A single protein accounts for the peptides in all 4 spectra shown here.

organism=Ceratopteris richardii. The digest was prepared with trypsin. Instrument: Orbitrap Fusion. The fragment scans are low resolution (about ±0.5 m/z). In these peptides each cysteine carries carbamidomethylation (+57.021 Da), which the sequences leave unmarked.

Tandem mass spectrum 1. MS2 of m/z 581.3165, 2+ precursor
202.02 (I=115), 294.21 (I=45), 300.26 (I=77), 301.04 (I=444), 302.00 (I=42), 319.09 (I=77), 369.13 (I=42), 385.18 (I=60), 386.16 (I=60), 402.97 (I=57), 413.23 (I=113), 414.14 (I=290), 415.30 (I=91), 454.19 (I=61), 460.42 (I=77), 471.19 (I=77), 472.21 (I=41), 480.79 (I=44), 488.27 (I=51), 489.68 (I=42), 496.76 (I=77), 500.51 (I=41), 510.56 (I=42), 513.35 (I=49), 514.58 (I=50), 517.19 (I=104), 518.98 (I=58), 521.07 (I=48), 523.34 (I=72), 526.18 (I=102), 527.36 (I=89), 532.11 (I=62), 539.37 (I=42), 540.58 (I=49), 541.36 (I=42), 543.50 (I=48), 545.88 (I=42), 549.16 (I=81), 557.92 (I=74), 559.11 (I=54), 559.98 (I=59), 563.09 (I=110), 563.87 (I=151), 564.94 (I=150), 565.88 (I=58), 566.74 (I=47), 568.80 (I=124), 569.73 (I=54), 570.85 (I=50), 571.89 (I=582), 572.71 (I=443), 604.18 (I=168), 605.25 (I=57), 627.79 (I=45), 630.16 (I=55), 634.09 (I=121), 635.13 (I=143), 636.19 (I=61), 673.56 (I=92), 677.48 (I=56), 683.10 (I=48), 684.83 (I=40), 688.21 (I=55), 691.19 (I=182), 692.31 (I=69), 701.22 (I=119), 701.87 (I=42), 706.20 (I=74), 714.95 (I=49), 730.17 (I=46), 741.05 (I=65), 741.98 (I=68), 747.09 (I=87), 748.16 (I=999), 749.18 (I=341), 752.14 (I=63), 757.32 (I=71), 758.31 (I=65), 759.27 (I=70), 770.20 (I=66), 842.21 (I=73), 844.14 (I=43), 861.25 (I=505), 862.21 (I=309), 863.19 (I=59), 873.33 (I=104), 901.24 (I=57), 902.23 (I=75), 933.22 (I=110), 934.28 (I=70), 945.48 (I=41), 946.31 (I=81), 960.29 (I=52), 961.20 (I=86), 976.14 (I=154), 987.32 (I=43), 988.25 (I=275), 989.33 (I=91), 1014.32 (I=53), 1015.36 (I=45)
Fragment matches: y5 at 604.18; y6 +S at 691.19; y7 +G at 748.16; y8 +L at 861.25; b2 +SN at 202.02; b3 +V at 301.04; b4 +L at 414.14; b5 +G at 471.19; a4 at 386.16; p-H2O++ at 571.89; b4 M+1 at 415.30; y5 M+1 at 605.25; y6 M+1 at 692.31; y7 M+1 at 749.18; y8 M+1 at 862.21
Leading candidate: SNVLGSPVNFK
Estimated probability: 0.99

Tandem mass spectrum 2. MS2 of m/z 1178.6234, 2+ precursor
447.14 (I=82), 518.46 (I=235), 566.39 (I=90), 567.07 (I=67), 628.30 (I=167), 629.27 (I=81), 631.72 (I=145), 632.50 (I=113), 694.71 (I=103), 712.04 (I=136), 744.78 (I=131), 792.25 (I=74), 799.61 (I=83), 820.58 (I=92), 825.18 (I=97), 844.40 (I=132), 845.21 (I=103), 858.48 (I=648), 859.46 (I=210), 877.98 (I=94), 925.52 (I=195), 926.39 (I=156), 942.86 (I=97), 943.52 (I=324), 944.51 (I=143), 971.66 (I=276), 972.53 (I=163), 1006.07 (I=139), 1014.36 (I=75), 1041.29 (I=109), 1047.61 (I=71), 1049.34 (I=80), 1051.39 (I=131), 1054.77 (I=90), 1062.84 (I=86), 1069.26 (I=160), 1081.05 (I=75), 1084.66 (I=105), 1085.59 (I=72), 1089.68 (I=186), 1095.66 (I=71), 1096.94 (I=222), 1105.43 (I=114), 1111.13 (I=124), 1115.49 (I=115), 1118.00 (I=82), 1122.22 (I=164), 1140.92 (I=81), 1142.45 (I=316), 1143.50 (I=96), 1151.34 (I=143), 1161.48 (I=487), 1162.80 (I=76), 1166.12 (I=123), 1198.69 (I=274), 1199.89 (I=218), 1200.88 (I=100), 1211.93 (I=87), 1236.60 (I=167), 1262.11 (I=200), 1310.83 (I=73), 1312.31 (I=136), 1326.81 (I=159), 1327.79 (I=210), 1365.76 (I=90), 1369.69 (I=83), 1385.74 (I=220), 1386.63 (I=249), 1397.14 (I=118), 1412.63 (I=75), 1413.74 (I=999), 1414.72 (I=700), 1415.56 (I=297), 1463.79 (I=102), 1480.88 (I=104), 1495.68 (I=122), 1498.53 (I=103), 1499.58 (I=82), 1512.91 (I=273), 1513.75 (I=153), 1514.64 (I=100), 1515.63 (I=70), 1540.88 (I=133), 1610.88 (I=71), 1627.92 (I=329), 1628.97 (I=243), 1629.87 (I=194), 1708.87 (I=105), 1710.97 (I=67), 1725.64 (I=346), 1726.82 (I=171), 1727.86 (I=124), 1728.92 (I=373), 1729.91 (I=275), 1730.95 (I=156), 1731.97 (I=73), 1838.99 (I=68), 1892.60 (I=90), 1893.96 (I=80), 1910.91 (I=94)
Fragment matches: y5 at 447.14; y6 +A at 518.46; y9 +NII at 858.48; y10 +I at 971.66; y11 +L at 1084.66; y12 +N at 1198.69; y13 +Q at 1326.81; y14 +S at 1413.74; y15 +V at 1512.91; y16 +D at 1627.92; y17 +T at 1728.92; b6 at 628.30; b8 +TD at 844.40; b9 +V at 943.52; b13 at 1385.74; b16 +INI at 1725.64; b17 +I at 1838.99; y16-NH3 at 1610.88; y17-H2O at 1710.97; b9-H2O at 925.52; b14-H2O at 1480.88; b16-NH3 at 1708.87; b6 M+1 at 629.27; y9 M+1 at 859.46; b9 M+1 at 944.51; y10 M+1 at 972.53; y11 M+1 at 1085.59; y12 M+1 at 1199.89; y14 M+1 at 1414.72; y15 M+1 at 1513.75; y16 M+1 at 1628.97; b16 M+1 at 1726.82; y17 M+1 at 1729.91
Leading candidate: NAVDEVTDVSQNLINIIAGGSVK
Estimated probability: 0.99

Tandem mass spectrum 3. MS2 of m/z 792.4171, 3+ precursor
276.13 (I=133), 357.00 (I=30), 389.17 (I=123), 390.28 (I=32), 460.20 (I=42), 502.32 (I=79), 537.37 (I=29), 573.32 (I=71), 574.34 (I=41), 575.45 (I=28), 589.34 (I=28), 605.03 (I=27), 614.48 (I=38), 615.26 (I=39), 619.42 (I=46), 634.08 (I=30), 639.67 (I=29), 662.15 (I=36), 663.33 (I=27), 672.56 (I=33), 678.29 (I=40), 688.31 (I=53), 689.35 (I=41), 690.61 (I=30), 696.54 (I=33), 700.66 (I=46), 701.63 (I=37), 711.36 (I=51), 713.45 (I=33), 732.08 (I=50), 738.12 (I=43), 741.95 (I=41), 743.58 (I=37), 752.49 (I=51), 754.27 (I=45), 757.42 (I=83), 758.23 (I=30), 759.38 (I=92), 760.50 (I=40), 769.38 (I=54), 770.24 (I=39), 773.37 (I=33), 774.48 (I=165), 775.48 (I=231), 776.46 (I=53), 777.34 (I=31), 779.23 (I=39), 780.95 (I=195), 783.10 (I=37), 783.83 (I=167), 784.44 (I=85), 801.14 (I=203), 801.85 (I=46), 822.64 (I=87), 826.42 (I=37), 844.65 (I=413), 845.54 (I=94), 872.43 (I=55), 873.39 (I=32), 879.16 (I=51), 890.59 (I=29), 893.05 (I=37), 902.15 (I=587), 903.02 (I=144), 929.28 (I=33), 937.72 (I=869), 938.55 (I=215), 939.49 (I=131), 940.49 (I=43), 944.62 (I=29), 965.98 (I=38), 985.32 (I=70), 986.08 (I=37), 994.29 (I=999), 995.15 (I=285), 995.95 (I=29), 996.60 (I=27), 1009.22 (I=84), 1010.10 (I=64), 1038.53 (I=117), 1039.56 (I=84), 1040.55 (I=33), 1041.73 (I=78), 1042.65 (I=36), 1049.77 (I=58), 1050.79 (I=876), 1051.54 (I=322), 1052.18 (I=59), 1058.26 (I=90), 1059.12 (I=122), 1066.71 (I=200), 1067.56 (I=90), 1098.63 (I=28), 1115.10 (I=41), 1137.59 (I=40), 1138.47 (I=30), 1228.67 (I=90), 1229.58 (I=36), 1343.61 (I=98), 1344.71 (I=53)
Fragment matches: y9 at 944.62; y14++ at 752.49; y15++ +P at 801.14; y16++ +S at 844.65; y17++ +D at 902.15; y18++ +A at 937.72; y19++ +I at 994.29; b3 +FQI at 389.17; b4 +I at 502.32; b5 +A at 573.32; b6 +D at 688.31; b7 +S at 775.48; b8 +P at 872.43; b10 +PE at 1098.63; b7-H2O at 757.42; y2 or b2 at 276.13; y20++ or b20++ at 1050.79; b3 M+1 at 390.28; b7-H2O M+1 at 758.23; b7 M+1 at 776.46; b8 M+1 at 873.39
Leading candidate: FQIIADSPPEYIGGRPTLSGTR
Estimated probability: 0.99

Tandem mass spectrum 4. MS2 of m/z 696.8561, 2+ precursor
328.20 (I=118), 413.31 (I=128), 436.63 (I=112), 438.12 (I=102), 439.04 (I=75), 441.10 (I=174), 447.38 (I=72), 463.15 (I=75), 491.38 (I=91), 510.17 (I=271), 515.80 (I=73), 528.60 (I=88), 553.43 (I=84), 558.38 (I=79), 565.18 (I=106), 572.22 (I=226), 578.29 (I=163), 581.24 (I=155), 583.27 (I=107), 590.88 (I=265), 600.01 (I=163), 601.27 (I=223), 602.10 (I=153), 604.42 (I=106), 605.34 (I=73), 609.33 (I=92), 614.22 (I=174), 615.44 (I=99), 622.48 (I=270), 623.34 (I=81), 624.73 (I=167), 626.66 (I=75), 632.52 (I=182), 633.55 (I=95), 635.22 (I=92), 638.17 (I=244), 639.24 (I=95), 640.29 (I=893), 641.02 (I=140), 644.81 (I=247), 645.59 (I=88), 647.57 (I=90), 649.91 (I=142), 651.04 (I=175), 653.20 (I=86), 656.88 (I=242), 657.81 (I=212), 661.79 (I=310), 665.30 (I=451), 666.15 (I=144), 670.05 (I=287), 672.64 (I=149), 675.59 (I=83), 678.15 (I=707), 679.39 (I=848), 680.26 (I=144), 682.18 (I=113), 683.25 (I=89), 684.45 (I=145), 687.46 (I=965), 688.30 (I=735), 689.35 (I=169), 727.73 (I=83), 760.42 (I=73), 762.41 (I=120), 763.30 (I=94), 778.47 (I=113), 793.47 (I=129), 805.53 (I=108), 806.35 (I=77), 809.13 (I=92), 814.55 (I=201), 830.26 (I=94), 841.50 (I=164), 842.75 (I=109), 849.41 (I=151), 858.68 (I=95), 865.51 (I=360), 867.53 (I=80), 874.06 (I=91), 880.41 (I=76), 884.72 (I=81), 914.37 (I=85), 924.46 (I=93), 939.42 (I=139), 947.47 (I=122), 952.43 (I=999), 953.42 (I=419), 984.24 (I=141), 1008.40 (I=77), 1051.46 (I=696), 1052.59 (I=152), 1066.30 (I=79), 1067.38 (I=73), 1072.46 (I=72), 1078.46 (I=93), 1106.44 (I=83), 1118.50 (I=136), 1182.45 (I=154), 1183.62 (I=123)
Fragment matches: y4 at 491.38; y5 +S at 578.29; y6 +S at 665.30; y7 +I at 778.47; y8 +S at 865.51; y9 +S at 952.43; y10 +V at 1051.46; y11 +M at 1182.45; y12++ +P at 640.29; b4 at 441.10; b11 at 1118.50; y7-H2O at 760.42; b5-H2O at 510.17; a4 at 413.31; p-H2O++ at 687.46; y6 M+1 at 666.15; y9 M+1 at 953.42; y10 M+1 at 1052.59; y11 M+1 at 1183.62
Leading candidate: LPMVSSISSSEQK
Estimated probability: 0.99

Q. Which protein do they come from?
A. Histidine decarboxylase (KP509_17G003300, A0A8T2SSD4).

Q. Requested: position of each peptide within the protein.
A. NAVDEVTDVSQNLINIIAGGSVK (37-59), SNVLGSPVNFK (113-123), LPMVSSISSSEQK (376-388), FQIIADSPPEYIGGRPTLSGTR (405-426).

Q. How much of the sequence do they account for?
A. Out of 535 residues, 69; that is 13%.